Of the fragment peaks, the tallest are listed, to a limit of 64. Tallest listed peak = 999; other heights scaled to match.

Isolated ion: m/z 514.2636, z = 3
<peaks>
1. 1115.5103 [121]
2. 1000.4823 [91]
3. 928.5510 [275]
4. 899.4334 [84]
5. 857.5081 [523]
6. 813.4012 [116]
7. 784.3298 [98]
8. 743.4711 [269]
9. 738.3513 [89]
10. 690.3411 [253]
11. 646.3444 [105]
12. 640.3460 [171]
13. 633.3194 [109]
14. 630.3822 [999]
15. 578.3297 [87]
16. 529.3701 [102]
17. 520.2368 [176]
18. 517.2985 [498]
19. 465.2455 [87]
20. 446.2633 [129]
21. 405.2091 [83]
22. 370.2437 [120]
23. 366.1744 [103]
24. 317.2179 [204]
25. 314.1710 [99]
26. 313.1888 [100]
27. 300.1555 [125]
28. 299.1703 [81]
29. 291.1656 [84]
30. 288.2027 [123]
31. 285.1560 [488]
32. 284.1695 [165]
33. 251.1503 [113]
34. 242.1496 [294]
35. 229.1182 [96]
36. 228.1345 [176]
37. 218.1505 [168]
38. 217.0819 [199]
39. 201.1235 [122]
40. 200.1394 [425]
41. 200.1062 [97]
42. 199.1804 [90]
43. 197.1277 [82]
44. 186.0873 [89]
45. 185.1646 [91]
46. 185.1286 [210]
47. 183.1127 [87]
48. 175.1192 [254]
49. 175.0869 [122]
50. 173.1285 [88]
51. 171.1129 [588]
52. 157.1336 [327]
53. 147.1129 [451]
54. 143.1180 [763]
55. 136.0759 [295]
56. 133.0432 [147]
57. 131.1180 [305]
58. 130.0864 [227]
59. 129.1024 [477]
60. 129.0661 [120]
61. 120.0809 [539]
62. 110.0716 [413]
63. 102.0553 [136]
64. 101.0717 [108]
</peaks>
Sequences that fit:
- EVHVLC[Carbamidomethyl]LGLDNSGK (98%)
Chemical formula: C65H109N19O22S | Precursor mass error: -1.7 ppm | Matched intensity: 22% | Source protein: ADP-ribosylation factor-like protein 6 (ARL6, Q9H0F7) | Observed mass: 1539.769 Da | Order not shown by the fragments: E1-V2, C6-L7, S12-G13
Ions assigned: {"147.11": "y_1", "291.17": "y_3", "405.21": "y_4", "520.24": "y_5", "633.32": "y_6", "690.34": "y_7", "229.12": "b_2", "366.17": "b_3", "465.25": "b_4", "578.33": "b_5", "129.10": "y_1-H2O", "130.09": "y_1-NH3", "102.06": "a_1", "201.12": "a_2", "110.07": "imm. H", "133.04": "imm. C(cam)"}
Probable second peptide in the scan: VANIIAEVAK/2 at m/z 514.31, with b_2 171.11, y_2 218.15, b_3 285.16, y_3 317.22, y_4 446.26, y_5 517.30, y_6 630.38, y_7 743.47, y_8 857.51, y_9 928.55

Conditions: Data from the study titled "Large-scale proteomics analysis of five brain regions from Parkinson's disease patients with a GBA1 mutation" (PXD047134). The sample was taken from Homo sapiens. Digestion was done with trypsin. Spectra from Q Exactive HF, fragmentation method HCD.